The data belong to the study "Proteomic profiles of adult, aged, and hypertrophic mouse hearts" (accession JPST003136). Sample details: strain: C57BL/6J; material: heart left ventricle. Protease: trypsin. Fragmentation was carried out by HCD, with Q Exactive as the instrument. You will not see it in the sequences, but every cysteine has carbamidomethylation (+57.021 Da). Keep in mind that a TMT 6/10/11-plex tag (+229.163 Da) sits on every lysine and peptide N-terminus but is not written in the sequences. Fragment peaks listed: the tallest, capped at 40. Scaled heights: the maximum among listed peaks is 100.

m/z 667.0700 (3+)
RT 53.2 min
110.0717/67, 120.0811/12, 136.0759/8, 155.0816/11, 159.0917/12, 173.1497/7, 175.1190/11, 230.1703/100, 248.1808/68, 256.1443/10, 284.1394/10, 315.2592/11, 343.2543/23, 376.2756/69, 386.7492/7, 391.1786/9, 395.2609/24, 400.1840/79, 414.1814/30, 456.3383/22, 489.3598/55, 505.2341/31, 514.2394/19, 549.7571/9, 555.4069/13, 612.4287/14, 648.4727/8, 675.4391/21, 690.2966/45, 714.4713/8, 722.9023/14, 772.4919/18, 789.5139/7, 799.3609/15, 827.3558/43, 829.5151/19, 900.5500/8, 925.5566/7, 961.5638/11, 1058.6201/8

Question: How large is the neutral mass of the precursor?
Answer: 1998.188 Da, from (m/z − 1.00728) × 3.

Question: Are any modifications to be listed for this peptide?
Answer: No reportable modification.

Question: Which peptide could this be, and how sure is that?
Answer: ILVGPSEIGDASKVR
Confidence: confident
Close rivals: none

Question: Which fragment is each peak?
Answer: y1 +R at 175.1190; y5 at 789.5139; y5 2+ at 395.2609; y7 +GD at 961.5638; y12 2+ at 722.9023; b1 +I at 343.2543; b2 +L at 456.3383; b3 +V at 555.4069; b4 +G at 612.4287; b7 +PSE at 925.5566; y5-NH3 at 772.4919; y5-NH3 2+ at 386.7492; a1 at 315.2592; whole tag at 230.1703

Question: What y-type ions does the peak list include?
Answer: y1, y5, y7 and y12.